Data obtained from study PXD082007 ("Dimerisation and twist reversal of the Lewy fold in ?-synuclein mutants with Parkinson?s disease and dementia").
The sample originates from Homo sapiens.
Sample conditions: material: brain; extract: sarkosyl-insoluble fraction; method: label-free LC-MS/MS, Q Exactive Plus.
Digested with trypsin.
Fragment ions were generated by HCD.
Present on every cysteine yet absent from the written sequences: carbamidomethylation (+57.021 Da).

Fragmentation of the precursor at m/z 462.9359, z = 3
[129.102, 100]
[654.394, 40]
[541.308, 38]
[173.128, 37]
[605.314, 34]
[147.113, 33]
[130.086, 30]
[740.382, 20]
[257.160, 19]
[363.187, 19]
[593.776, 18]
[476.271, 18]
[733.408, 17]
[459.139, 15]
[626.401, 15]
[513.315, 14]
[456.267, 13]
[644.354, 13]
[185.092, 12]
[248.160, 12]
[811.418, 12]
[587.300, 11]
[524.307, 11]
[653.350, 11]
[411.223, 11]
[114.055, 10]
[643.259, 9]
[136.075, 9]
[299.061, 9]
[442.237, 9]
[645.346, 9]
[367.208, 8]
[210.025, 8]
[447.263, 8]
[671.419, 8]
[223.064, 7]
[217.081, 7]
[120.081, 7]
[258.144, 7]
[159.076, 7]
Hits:
* VDRAVLKELSEK (prob. 99%)
Modified residues: none
Calculated mass: 1385.7878 Da
Mass error: -1.4 ppm
Bonds covered: 7 of 11
Neutral mass: 1385.786 Da
Order not fixed by the main ion series: V1-A4, S10-E11
What each peak is: 147.113 (y1 +K); 363.187 (y3 +SE); 476.271 (y4 +L); 605.314 (y5 +E); 733.408 (y6 +K); 367.208 (y6^2); 442.237 (b4); 541.308 (b5 +V); 654.394 (b6 +L); 456.267 (b8^2 +KE); 129.102 (y1-H2O); 130.086 (y1-NH3); 258.144 (y2-H2O); 587.300 (y5-H2O); 447.263 (b8-H2O^2); 513.315 (a5); 626.401 (a6); 217.081 (internal SE)